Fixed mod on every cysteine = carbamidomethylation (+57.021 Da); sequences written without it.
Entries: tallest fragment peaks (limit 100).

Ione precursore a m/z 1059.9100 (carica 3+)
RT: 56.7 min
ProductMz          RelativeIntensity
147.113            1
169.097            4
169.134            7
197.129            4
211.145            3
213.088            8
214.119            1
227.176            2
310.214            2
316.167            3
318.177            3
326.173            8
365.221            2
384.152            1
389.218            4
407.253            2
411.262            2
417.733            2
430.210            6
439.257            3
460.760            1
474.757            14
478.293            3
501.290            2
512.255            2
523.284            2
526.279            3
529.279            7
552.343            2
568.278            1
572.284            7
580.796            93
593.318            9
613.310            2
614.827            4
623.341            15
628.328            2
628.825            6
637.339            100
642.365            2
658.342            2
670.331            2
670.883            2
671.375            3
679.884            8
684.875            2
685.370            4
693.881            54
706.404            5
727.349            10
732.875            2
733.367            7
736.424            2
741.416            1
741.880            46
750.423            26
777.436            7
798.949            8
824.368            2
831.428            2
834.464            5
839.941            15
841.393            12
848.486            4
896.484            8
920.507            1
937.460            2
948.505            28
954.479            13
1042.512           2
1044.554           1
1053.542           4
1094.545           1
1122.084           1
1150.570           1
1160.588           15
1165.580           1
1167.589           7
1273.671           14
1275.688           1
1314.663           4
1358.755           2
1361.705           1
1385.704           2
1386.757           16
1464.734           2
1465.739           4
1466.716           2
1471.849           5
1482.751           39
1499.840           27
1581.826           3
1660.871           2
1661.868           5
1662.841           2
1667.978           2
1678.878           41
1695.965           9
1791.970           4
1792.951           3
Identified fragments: 147.113 [y(1) +K], 318.177 [y(3) +GN], 389.218 [y(4) +A], 526.279 [y(5) +H], 613.310 [y(6) +S], 670.331 [y(7) +G], 727.349 [y(8) +G], 841.393 [y(9) +N], 954.479 [y(10) +I], 1053.542 [y(11) +V], 1167.589 [y(12) +N], 1314.663 [y(13) +F], 1385.704 [y(14) +A], 1482.751 [y(15) +P], 741.880 [y(15) 2+], 1581.826 [y(16) +V], 1678.878 [y(17) +P], 839.941 [y(17) 2+], 1791.970 [y(18) +L], 896.484 [y(18) 2+], 407.253 [b(3) +RHI], 478.293 [b(4) +A], 593.318 [b(5) +D], 706.404 [b(6) +L], 777.436 [b(7) +A], 834.464 [b(8) +G], 417.733 [b(8) 2+], 948.505 [b(9) +N], 474.757 [b(9) 2+], 523.284 [b(10) 2+ +P], 1160.588 [b(11) +D], 580.796 [b(11) 2+], 1273.671 [b(12) +L], 637.339 [b(12) 2+], 1386.757 [b(13) +I], 693.881 [b(13) 2+], 1499.840 [b(14) +L], 750.423 [b(14) 2+], 798.949 [b(15) 2+ +P], 1695.965 [b(16) +V], 848.486 [b(16) 2+], 824.368 [y(9)-NH3], 937.460 [y(10)-NH3], 1150.570 [y(12)-NH3], 1464.734 [y(15)-H2O], 1465.739 [y(15)-NH3], 732.875 [y(15)-H2O 2+], 733.367 [y(15)-NH3 2+], 1660.871 [y(17)-H2O], 831.428 [y(17)-NH3 2+], 572.284 [b(11)-NH3 2+], 628.328 [b(12)-H2O 2+], 628.825 [b(12)-NH3 2+], 684.875 [b(13)-H2O 2+], 685.370 [b(13)-NH3 2+], 741.416 [b(14)-H2O 2+], 920.507 [a(9)], 1358.755 [a(13)], 1471.849 [a(14)], 1667.978 [a(16)], 169.097 [int. PA], 169.134 [int. PV-CO], 197.129 [int. PV], 211.145 [int. LP], 213.088 [int. PD], 214.119 [int. NV], 227.176 [int. LI], 310.214 [int. LPV], 316.167 [int. PAF], 326.173 [int. PDL], 365.221 [int. PVPA], 384.152 [int. GNPD], 430.210 [int. PAFN], 439.257 [int. PDLI], 529.279 [int. PAFNV], 552.343 [int. PDLIL], 642.365 [int. PAFNVI]
Possible identities:
1) RHIADLAGNPDLILPVPAFNVINGGSHAGNK, confident, 99%
Calculated monoisotopic mass: 3176.6843 Da
Mass error: +7.5 ppm
Observed mass: 3176.708 Da

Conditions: Sample source (organism): Homo sapiens. Peptide fragmentation: HCD.